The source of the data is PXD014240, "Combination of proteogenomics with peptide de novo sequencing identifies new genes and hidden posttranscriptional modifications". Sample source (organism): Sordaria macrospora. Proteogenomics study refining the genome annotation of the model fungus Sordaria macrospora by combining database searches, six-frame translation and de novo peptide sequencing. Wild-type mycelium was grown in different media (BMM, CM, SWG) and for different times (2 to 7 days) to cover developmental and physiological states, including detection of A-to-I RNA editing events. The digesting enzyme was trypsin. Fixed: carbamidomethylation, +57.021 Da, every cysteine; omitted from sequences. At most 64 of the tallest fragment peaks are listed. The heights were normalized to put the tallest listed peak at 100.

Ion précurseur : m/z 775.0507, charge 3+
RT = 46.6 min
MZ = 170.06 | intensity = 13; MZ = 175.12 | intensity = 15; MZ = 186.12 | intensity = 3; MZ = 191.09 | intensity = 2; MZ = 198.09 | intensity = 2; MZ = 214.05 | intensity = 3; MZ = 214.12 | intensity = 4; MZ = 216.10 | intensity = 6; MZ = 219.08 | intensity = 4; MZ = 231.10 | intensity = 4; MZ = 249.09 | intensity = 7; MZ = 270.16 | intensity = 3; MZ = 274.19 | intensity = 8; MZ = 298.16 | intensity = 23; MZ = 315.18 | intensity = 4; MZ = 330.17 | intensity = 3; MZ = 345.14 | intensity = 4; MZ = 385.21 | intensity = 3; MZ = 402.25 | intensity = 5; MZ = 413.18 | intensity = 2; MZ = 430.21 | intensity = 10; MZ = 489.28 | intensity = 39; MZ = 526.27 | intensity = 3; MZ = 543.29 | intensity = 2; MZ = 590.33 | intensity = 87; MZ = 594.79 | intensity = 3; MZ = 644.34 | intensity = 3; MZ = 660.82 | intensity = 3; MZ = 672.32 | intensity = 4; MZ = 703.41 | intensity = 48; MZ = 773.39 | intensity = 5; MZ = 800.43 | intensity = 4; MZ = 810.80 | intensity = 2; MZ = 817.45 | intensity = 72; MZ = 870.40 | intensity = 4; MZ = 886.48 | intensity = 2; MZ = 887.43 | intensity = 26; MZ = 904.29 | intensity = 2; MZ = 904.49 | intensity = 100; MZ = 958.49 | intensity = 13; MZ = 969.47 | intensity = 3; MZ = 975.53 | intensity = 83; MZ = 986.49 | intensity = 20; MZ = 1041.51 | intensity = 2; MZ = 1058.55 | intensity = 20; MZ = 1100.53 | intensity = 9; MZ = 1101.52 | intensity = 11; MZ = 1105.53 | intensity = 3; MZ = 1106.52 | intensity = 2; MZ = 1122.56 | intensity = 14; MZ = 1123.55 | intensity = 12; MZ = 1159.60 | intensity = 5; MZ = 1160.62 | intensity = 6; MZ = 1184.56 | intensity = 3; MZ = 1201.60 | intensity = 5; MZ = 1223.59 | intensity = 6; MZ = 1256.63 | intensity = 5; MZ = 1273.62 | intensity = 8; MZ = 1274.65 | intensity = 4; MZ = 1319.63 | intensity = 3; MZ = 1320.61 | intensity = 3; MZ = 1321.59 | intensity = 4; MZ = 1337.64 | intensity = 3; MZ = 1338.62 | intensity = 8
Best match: WKDLTENVNTM(+15.99)ASNLTSQVR
ID confidence: 0.99
Close rivals: none in contention
Theoretical neutral mass: 2322.1274 Da | Mass error: +1.2 ppm | Explained intensity: 85% | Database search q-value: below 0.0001 | Protein match: histidine kinase (SMACR_00616, A0A8S8ZHC5) | Protein positions: 537-556
Assigned peaks:
MZ = 170.06 | intensity = 13 | ion = ?; MZ = 175.12 | intensity = 15 | ion = y1; MZ = 186.12 | intensity = 3 | ion = NV-CO internal; MZ = 191.09 | intensity = 2 | ion = M(+15.99)A-CO internal; MZ = 198.09 | intensity = 2 | ion = NT-H2O internal; MZ = 214.05 | intensity = 3 | ion = ?; MZ = 214.12 | intensity = 4 | ion = NV internal; MZ = 216.10 | intensity = 6 | ion = NT internal; MZ = 219.08 | intensity = 4 | ion = M(+15.99)A internal; MZ = 231.10 | intensity = 4 | ion = TE internal; MZ = 249.09 | intensity = 7 | ion = TM(+15.99) internal; MZ = 270.16 | intensity = 3 | ion = ?; MZ = 274.19 | intensity = 8 | ion = y2; MZ = 298.16 | intensity = 23 | ion = b2-NH3; MZ = 315.18 | intensity = 4 | ion = b2; MZ = 330.17 | intensity = 3 | ion = DLT internal; MZ = 345.14 | intensity = 4 | ion = TEN internal; MZ = 385.21 | intensity = 3 | ion = ?; MZ = 402.25 | intensity = 5 | ion = y3; MZ = 413.18 | intensity = 2 | ion = b3-NH3; MZ = 430.21 | intensity = 10 | ion = b3; MZ = 489.28 | intensity = 39 | ion = y4; MZ = 526.27 | intensity = 3 | ion = b4-NH3; MZ = 543.29 | intensity = 2 | ion = b4; MZ = 590.33 | intensity = 87 | ion = y5; MZ = 594.79 | intensity = 3 | ion = ?; MZ = 644.34 | intensity = 3 | ion = b5; MZ = 660.82 | intensity = 3 | ion = y12-NH3++; MZ = 672.32 | intensity = 4 | ion = ?; MZ = 703.41 | intensity = 48 | ion = y6; MZ = 773.39 | intensity = 5 | ion = b6; MZ = 800.43 | intensity = 4 | ion = y7-NH3; MZ = 810.80 | intensity = 2 | ion = ?; MZ = 817.45 | intensity = 72 | ion = y7; MZ = 870.40 | intensity = 4 | ion = b7-NH3; MZ = 886.48 | intensity = 2 | ion = y8-H2O; MZ = 887.43 | intensity = 26 | ion = b7; MZ = 904.29 | intensity = 2 | ion = ?; MZ = 904.49 | intensity = 100 | ion = y8; MZ = 958.49 | intensity = 13 | ion = y9-NH3; MZ = 969.47 | intensity = 3 | ion = b8-NH3; MZ = 975.53 | intensity = 83 | ion = y9; MZ = 986.49 | intensity = 20 | ion = b8; MZ = 1041.51 | intensity = 2 | ion = ?; MZ = 1058.55 | intensity = 20 | ion = ?; MZ = 1100.53 | intensity = 9 | ion = b9; MZ = 1101.52 | intensity = 11 | ion = ?; MZ = 1105.53 | intensity = 3 | ion = y10-NH3; MZ = 1106.52 | intensity = 2 | ion = ?; MZ = 1122.56 | intensity = 14 | ion = y10; MZ = 1123.55 | intensity = 12 | ion = ?; MZ = 1159.60 | intensity = 5 | ion = ?; MZ = 1160.62 | intensity = 6 | ion = ?; MZ = 1184.56 | intensity = 3 | ion = b10-NH3; MZ = 1201.60 | intensity = 5 | ion = b10; MZ = 1223.59 | intensity = 6 | ion = y11; MZ = 1256.63 | intensity = 5 | ion = ?; MZ = 1273.62 | intensity = 8 | ion = ?; MZ = 1274.65 | intensity = 4 | ion = ?; MZ = 1319.63 | intensity = 3 | ion = y12-H2O; MZ = 1320.61 | intensity = 3 | ion = y12-NH3; MZ = 1321.59 | intensity = 4 | ion = ?; MZ = 1337.64 | intensity = 3 | ion = y12; MZ = 1338.62 | intensity = 8 | ion = ?